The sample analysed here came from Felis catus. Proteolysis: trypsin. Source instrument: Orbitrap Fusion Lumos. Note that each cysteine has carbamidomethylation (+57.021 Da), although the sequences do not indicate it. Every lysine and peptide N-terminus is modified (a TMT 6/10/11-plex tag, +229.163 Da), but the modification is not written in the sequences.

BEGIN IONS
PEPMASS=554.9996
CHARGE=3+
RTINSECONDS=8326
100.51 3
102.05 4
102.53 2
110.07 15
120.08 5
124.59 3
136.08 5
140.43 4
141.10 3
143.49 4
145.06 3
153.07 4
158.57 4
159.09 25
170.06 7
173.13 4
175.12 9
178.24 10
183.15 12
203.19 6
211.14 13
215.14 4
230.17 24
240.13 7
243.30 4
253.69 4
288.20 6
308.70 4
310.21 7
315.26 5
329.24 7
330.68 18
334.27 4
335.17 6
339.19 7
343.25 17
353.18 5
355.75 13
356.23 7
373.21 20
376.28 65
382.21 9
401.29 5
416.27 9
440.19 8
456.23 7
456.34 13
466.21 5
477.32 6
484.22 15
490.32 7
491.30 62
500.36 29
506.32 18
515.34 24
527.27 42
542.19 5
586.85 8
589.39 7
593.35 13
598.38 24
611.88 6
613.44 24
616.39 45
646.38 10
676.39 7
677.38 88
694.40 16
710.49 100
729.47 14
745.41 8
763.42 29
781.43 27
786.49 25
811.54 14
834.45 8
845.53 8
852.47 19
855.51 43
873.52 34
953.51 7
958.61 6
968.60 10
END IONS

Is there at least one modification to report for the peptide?
None.

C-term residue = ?
Lysine (K).

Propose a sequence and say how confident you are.
VSVTLGSIWDK
Estimated confidence: 99%

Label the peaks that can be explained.
145.06 internal GS, 159.09 immonium W, 215.14 internal TL, 230.17 whole tag, 329.24 b1, 330.68 y3-NH3^2, 339.19 y3^2, 376.28 y1, 416.27 b2, 491.30 y2, 515.34 b3, 598.38 b4-H2O, 616.39 b4, 677.38 y3, 729.47 b5, 786.49 b6, 845.53 a7, 855.51 b7-H2O, 873.52 b7, 968.60 b8-H2O

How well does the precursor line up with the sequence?
The mass error is +0.7 ppm, as the calculated m/z is 554.9992.

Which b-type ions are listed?
b1, b2, b3, b4, b5, b6 and b7.

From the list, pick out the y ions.
y1, y2 and y3.

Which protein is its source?
Glucosidase II alpha subunit (GANAB, A0ABI8ARJ5), residues 78 to 88.